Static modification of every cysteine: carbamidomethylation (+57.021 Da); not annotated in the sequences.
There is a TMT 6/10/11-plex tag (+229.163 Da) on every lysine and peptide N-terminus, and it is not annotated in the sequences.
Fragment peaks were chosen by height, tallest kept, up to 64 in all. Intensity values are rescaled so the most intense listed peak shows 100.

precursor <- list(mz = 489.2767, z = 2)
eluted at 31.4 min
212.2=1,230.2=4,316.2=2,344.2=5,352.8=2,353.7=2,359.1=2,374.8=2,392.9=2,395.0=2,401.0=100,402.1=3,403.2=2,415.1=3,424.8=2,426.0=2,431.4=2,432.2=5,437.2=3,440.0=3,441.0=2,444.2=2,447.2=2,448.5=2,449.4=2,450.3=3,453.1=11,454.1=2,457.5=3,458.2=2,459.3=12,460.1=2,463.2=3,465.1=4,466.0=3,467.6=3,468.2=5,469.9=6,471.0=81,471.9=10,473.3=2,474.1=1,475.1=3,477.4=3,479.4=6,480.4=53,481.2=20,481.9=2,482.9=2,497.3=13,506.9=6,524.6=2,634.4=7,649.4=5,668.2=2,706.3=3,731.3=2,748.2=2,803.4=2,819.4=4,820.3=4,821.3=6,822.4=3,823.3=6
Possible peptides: {"NHPAGPR": "high"}
PTMs: only the fixed ones
Chemical formula: C39[13C]4H69N14[15N]O11
Calculated mass: 976.5406 Da
Precursor mass error: -1.7 ppm
Share of listed intensity explained: 23%
Bond coverage: 3 of 6
Precursor neutral mass: 976.539 Da
Cleavage: one end was not made by the enzyme
Residues whose order the peaks leave open: P3-A4, G5-R7
Fragment annotation:
- 480.4: precursor-18^2
- 481.2: b2
- 497.3: y5
- 634.4: y6
- 344.2: b1
- 649.4: b4
- 463.2: b2-18

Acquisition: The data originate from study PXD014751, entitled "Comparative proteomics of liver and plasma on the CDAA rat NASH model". The sample originates from Rattus norvegicus. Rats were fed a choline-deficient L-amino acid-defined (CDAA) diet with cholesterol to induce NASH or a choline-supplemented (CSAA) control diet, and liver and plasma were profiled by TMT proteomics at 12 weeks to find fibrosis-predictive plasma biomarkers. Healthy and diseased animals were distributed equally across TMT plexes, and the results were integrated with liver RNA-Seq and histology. The sample: strain: Han Wistar (RjHan:WI); time: 12 weeks on diet; diet: CDAA and CSAA animals mixed in one TMT plex. Protease used: trypsin. Instrument used: Orbitrap Fusion Lumos. Fragmentation used: CID. The fragment scans are low resolution (about ±0.5 m/z).